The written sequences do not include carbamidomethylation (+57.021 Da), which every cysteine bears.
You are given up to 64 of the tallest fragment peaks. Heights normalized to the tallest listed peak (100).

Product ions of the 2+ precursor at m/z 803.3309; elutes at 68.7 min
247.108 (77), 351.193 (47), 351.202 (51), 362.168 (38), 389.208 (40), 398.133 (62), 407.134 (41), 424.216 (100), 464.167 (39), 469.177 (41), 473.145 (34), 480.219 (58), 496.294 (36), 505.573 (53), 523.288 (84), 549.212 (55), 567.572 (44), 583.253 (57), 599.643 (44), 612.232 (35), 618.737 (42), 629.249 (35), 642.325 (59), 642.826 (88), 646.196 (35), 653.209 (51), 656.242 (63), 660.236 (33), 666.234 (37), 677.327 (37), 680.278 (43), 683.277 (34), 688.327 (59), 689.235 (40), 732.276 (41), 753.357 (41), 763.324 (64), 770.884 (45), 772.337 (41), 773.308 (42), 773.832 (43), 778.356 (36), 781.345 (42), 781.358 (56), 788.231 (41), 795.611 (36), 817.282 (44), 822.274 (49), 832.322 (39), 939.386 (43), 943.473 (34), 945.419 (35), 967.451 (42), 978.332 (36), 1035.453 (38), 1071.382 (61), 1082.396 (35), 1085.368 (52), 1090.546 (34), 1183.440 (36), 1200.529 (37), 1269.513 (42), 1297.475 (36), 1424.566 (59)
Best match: LFYVGDGANDFCPM
Posterior probability: 0.50
Fragment annotation:
| m/z | ion |
|---|---|
| 424.216 | b3+ |
| 523.288 | b4+ |
| 247.108 | y2+ |
| 407.134 | y3+ |
| 1035.453 | b10-NH3+ |
| 677.327 | b6-H2O+ |

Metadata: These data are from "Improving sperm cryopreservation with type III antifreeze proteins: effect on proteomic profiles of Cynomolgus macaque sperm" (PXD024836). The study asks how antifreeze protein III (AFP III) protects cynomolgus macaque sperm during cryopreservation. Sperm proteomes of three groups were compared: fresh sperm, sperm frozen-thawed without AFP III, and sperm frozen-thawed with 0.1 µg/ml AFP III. Conditions of this sample: organism: Macaca fascicularis; material: sperm. Protease used: trypsin. The measurements were made on timsTOF Pro.